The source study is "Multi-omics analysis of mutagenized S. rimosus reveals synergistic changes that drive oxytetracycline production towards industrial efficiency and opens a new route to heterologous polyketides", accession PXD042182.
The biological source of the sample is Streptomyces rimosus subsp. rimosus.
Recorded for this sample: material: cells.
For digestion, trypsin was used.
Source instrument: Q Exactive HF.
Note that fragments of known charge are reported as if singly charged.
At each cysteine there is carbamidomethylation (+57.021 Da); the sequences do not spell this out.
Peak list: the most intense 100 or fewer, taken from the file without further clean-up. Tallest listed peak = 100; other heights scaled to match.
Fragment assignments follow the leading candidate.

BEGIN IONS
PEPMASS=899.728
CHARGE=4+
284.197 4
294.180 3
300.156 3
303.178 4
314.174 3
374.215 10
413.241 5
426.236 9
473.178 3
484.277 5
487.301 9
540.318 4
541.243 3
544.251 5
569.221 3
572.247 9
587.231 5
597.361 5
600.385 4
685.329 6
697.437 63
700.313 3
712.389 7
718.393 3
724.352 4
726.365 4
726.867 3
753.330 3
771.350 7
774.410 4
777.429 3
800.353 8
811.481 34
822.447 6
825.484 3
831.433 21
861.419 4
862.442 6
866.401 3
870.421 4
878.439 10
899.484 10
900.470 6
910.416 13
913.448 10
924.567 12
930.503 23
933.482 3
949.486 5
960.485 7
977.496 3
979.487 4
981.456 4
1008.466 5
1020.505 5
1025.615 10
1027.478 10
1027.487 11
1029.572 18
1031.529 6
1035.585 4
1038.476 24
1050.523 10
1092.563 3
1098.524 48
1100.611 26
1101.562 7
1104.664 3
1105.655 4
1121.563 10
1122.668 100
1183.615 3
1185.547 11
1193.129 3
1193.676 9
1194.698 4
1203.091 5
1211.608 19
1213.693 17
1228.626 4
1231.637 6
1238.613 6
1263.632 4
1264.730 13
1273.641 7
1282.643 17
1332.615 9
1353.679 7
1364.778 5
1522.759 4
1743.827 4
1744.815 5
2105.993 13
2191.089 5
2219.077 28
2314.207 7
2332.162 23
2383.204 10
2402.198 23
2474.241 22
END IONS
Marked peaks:
303.178: y3
374.215: y4
487.301: y5
600.385: y6
697.437: y7
811.481: y8
924.567: y9
1025.615: y10
1122.668: y11
597.361: y12²⁺
1264.730: y13
473.178: b4
572.247: b5
685.329: b6
800.353: b7
913.448: b8
1027.487: b9
1098.524: b10
1211.608: b11
1282.643: b12
1353.679: b13
2105.993: b21
2219.077: b22
2332.162: b23
2474.241: b25
1104.664: y11-H2O
1228.626: b25-H2O²⁺
544.251: a5
1183.615: a11
2191.089: a22
300.156: int(ADL)
413.241: int(ADLL)
426.236: int(PTLN)
Assignment: YGDHVLDLNALAATSGSPHADLLAAPTLNPLLAAGR
ID confidence: 99%
Also possible: nothing close
Mods: none; Chemical formula: C159H255N45O50; Share of listed intensity explained: 52%; Bonds covered: 23 of 35; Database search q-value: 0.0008; Source protein: fumarylacetoacetase (SRIMR7_22005, A0ABY3Z4S6); Location: 40-75; Taxon: Streptomyces rimosus; Precursor neutral mass: 3594.883 Da